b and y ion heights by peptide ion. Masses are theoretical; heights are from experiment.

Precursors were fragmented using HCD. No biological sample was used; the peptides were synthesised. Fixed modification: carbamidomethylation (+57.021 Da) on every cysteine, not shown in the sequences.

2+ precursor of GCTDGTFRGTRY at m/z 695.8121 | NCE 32
[182.081, 6](y(1))  [218.059, 15](b(2))  [319.107, 2](b(3))  [338.182, 2](y(2))  [400.214, 1](y(6)++)
[434.134, 2](b(4))  [439.230, 2](y(3))  [450.738, 1](y(7)++)  [479.249, 100](y(8)++)  [496.251, 10](y(4))
[536.762, 2](y(9)++)  [587.286, 4](y(10)++)  [605.275, 10](b(11)++)  [667.301, 1](y(11)++)  [895.373, 4](b(8))
[1053.442, 1](b(10))

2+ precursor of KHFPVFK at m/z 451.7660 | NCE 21
[147.113, 8](y(1))  [266.161, 8](b(2))  [294.181, 6](y(2))  [378.713, 2](b(6)++)  [387.719, 100](y(6)++)
[393.250, 1](y(3))  [413.230, 6](b(3))  [490.302, 15](y(4))  [609.351, 5](b(5))  [637.371, 28](y(5))
[756.419, 9](b(6))  [774.430, 46](y(6))

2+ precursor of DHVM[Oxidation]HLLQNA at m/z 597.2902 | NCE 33
[204.098, 37](y(2))  [253.093, 100](b(2))  [318.632, 38](b(5)++)  [332.156, 16](y(3))  [352.162, 32](b(3))
[375.174, 82](b(6)++)  [431.716, 34](b(7)++)  [445.241, 3](y(4))  [495.745, 45](b(8)++)  [499.197, 17](b(4))
[539.777, 1](y(9)++)  [552.766, 10](b(9)++)  [558.325, 1](y(5))  [636.256, 46](b(5))  [695.383, 2](y(6))
[749.340, 32](b(6))  [842.419, 2](y(7))  [862.424, 24](b(7))  [941.487, 2](y(8))  [990.483, 6](b(8))

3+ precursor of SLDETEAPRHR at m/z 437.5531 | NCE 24
[175.119, 2](y(1))  [201.123, 8](b(2))  [283.169, 1](y(4)++)  [312.178, 1](y(2))  [316.150, 1](b(3))
[318.688, 2](y(5)++)  [383.209, 1](y(6)++)  [433.733, 6](y(7)++)  [445.193, 1](b(4))  [498.254, 13](y(8)++)
[555.768, 100](y(9)++)  [565.332, 1](y(4))  [612.310, 3](y(10)++)  [636.369, 1](y(5))

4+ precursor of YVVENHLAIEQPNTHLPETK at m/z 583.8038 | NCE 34
[147.113, 75](y(1))  [248.160, 85](y(2))  [263.139, 59](b(2))  [362.703, 11](y(6)++)  [413.227, 10](y(7)++)
[470.248, 11](y(8)++)  [474.256, 100](y(4))  [518.775, 50](y(9)++)  [584.803, 54](b(10)++)  [587.340, 20](y(5))
[614.655, 8](y(16)+++)  [647.325, 25](y(11)++)  [690.692, 41](y(18)+++)  [724.399, 32](y(6))  [729.367, 11](b(19)+++)
[739.386, 22](y(13)++)  [754.381, 18](b(13)++)  [825.446, 20](y(7))  [864.457, 12](y(15)++)  [939.489, 10](y(8))
[1035.534, 11](y(18)++)  [1036.542, 44](y(9))

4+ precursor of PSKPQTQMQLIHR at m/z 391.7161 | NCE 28
[156.593, 11](y(2)++)  [157.097, 6](b(3)++)  [175.119, 32](y(1))  [185.092, 6](b(2))  [213.135, 10](y(3)++)
[269.677, 5](y(4)++)  [312.178, 100](y(2))  [313.187, 23](b(3))  [384.206, 38](b(7)++)  [399.226, 5](y(6)++)
[417.892, 4](y(10)+++)  [425.262, 86](y(3))  [449.726, 30](b(8)++)  [460.591, 4](y(11)+++)  [489.601, 8](y(12)+++)
[513.755, 23](b(9)++)  [538.346, 46](y(4))  [570.298, 4](b(10)++)  [577.809, 2](y(9)++)  [626.335, 23](y(10)++)
[626.840, 16](b(11)++)  [666.405, 11](y(5))  [767.405, 7](b(7))  [797.445, 4](y(6))  [898.445, 4](b(8))
[1026.504, 3](b(9))